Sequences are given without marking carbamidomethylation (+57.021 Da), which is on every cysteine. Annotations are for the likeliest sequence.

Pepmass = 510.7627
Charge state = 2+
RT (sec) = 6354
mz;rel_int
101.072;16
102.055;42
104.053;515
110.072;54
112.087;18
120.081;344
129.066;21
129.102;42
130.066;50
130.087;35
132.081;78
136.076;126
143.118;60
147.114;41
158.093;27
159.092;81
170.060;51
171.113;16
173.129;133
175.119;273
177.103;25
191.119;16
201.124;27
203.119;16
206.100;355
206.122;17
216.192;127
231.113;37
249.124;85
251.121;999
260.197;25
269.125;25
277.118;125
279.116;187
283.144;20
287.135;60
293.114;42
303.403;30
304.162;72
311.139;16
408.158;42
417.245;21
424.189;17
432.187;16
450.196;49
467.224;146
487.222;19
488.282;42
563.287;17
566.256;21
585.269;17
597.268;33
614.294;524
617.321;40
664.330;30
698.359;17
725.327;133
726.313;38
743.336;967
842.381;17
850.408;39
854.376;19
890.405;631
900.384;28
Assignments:
y(1) +K 147.114
y(2) +I 260.197
y(5) +MGD 563.287
y(6) +T 664.330
y(7) +W 850.408
b(2) +AV 171.113
y(1)-H2O 129.102
y(1)-NH3 130.087
a(2) 143.118
Imm-M 104.053
Imm-W 159.092
Rank 1: AVWTMGDIK (prob. 90%)
Mods: none
Error: -0.2 ppm
Intensity explained: 12%
Backbone bonds with an ion: 5 of 8
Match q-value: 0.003
Source protein: Katanin p80 WD40 repeat-containing subunit B1 (KATNB1, Q9BVA0)
Species: Homo sapiens
Neutral mass: 1019.511 Da
Order taken from the database: A1-V2, M5-D7
Likely co-fragmented peptide: MFEFYER/2 at m/z 511.23, with y(1) 175.119, b(2) 279.116, y(2) 304.162, b(3) 408.158, y(3) 467.224, y(4) 614.294, y(5) 743.336, y(6) 890.405

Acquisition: The sample was prepared from Homo sapiens. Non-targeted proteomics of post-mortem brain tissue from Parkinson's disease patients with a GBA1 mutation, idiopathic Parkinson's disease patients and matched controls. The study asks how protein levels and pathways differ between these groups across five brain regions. Sample conditions: material: brain tissue; clinical group: idiopathic Parkinson's disease. The digestion used trypsin. Spectra were acquired by HCD fragmentation; the instrument was Q Exactive HF.